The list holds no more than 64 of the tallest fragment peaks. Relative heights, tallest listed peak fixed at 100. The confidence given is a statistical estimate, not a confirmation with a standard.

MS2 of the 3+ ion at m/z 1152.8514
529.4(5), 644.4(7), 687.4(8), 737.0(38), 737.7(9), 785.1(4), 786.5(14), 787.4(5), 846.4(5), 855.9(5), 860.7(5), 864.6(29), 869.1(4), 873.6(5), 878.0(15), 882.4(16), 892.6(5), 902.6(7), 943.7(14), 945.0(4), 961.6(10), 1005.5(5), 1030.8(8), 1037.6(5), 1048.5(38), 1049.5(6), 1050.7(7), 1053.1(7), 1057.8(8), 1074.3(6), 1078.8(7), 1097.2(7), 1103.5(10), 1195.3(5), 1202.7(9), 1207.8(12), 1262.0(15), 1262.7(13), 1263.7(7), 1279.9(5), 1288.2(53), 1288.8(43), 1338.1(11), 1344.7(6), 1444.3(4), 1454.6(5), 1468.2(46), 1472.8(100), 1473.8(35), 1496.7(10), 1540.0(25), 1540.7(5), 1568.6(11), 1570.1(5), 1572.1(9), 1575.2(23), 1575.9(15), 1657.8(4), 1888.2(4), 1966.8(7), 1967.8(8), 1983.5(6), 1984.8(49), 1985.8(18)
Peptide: FC[Carbamidomethyl]ASGPYVGEDC[Carbamidomethyl]PQWMVPITISTSEDSSHAK
Probability correct: 90%
Modified residues: carbamidomethylation on C2 and carbamidomethylation on C12; Chemical formula: C149H222N38O51S3; Calculated mass: 3455.5108 Da; Intensity explained: 60%; Taxon: Bos taurus; Observed mass: 3455.532 Da; Order not shown by the fragments: F1-C2, S4-V8, G9-E10, D11-C12, P13-Q14, P18-I19, T20-I21, T23-E25, S27-K31
Fragment assignments:
529.4(5) = y_5, 644.4(7) = y_6, 687.4(8) = unassigned, 737.0(38) = y_14²⁺, 737.7(9) = unassigned, 785.1(4) = unassigned, 786.5(14) = y_15²⁺, 787.4(5) = unassigned, 846.4(5) = unassigned, 855.9(5) = unassigned, 860.7(5) = unassigned, 864.6(29) = unassigned, 869.1(4) = b_15-H2O²⁺, 873.6(5) = unassigned, 878.0(15) = b_15²⁺, 882.4(16) = b_8, 892.6(5) = unassigned, 902.6(7) = unassigned, 943.7(14) = b_16²⁺, 945.0(4) = y_17²⁺, 961.6(10) = y_9, 1005.5(5) = unassigned, 1030.8(8) = unassigned, 1037.6(5) = unassigned, 1048.5(38) = y_10, 1049.5(6) = y_10 iso1, 1050.7(7) = unassigned, 1053.1(7) = unassigned, 1057.8(8) = y_19²⁺, 1074.3(6) = unassigned, 1078.8(7) = unassigned, 1097.2(7) = unassigned, 1103.5(10) = unassigned, 1195.3(5) = y_21²⁺, 1202.7(9) = unassigned, 1207.8(12) = unassigned, 1262.0(15) = unassigned, 1262.7(13) = y_12, 1263.7(7) = y_12 iso1, 1279.9(5) = unassigned, 1288.2(53) = y_23²⁺, 1288.8(43) = unassigned, 1338.1(11) = unassigned, 1344.7(6) = unassigned, 1444.3(4) = unassigned, 1454.6(5) = unassigned, 1468.2(46) = unassigned, 1472.8(100) = y_14, 1473.8(35) = y_14 iso1, 1496.7(10) = unassigned, 1540.0(25) = y_28²⁺, 1540.7(5) = a_14, 1568.6(11) = b_14, 1570.1(5) = unassigned, 1572.1(9) = unassigned, 1575.2(23) = y_29²⁺, 1575.9(15) = unassigned, 1657.8(4) = unassigned, 1888.2(4) = unassigned, 1966.8(7) = b_17-H2O, 1967.8(8) = b_17-H2O iso1, 1983.5(6) = unassigned, 1984.8(49) = b_17, 1985.8(18) = b_17 iso1

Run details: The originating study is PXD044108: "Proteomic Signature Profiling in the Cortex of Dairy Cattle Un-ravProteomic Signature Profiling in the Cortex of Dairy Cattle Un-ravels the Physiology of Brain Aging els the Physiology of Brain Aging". The sample analysed here came from Bos taurus. Sample conditions: material: brain cortex; health: healthy; treatment: adult (7-12 years). Peptides were produced with trypsin as the protease. Peptides were fragmented with CID and the spectra were recorded on LTQ Orbitrap. Fragment m/z values are accurate only to about 0.5.